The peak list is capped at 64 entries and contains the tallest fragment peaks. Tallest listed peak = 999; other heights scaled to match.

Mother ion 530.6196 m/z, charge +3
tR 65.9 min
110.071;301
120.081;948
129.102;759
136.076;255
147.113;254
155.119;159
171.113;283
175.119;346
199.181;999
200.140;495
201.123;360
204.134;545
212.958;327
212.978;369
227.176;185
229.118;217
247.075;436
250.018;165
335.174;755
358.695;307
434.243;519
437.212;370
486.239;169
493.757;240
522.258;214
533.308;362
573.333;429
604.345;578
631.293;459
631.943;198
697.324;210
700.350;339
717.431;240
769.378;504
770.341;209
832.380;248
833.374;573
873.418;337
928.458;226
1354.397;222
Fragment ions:
* 147.11 = y1 +K
* 204.13 = y2 +G
* 335.17 = y3 +M
* 434.24 = y4 +V
* 533.31 = y5 +V
* 604.35 = y6 +A
* 717.43 = y7 +L
* 631.29 = b5
* 873.42 = b7 +LE
* 437.21 = b7^2
* 493.76 = b8^2 +L
* 129.10 = y1-18
* 200.14 = a2
* 110.07 = imm H
Top candidate: NLHHELELAVVMGK (high)
Mods: none
Formula: C70H116N20O20S
Monoisotopic mass: 1588.8395 Da
Precursor error: -1.6 ppm
Backbone bonds with an ion: 8 of 13
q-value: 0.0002
Protein's organism: Bos taurus
Neutral mass: 1588.837 Da

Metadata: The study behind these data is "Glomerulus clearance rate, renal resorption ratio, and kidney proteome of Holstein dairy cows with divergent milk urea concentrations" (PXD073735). The specimen is from Bos taurus. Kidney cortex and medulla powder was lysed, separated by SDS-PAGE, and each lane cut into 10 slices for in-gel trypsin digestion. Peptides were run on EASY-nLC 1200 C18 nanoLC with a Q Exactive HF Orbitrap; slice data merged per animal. Peptides were generated by digestion with trypsin. Note that the instrument was Q Exactive HF.